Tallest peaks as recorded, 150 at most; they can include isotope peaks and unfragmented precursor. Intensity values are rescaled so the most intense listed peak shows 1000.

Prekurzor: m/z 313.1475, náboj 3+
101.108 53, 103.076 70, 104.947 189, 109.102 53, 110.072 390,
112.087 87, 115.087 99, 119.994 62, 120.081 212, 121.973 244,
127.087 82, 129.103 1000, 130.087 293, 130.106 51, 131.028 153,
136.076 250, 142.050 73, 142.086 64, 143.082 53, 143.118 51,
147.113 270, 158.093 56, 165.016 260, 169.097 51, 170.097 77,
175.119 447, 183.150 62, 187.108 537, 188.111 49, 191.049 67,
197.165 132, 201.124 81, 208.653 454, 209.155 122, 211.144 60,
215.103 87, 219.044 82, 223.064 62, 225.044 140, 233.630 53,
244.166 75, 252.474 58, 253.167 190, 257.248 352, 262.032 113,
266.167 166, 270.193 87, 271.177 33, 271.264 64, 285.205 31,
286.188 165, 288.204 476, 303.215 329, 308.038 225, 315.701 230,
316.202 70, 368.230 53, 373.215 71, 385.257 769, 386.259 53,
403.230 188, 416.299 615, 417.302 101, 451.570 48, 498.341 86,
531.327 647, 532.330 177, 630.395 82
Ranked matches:
1. DMC(+57.02)DLKR 95%
Modifications: carbamidomethylation on C3
Elemental formula: C36H64N12O13S2
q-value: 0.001
Protein's organism: Equus caballus
Precursor neutral mass: 936.421 Da
Order taken from the database: D1-C3
Explained peaks:
| m/z | ion |
|---|---|
| 101.108 | immonium K |
| 112.087 | immonium R-NH3 |
| 158.093 | y1-NH3 |
| 175.119 | y1 |
| 208.653 | y3^2 |
| 209.155 | y3^2 iso1 |
| 266.167 | y4^2 |
| 285.205 | y2-H2O |
| 286.188 | y2-NH3 |
| 303.215 | y2 |
| 416.299 | y3 |
| 417.302 | y3 iso1 |
| 531.327 | y4 |
| 532.330 | y4 iso1 |

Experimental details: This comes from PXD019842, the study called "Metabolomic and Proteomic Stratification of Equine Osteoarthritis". The sample comes from Equus caballus. Synovial fluid treated with hyaluronidase and filtered; native or ProteoMiner-depleted; trypsin (plus Lys-C for depleted) digestion; nanoLC Q Exactive, 60, 90 or 120 min gradients. Experimental condition: material: synovial fluid; extract: ProteoMiner depleted. Enzymatic digestion was performed using trypsin. The peptides were measured on Q Exactive.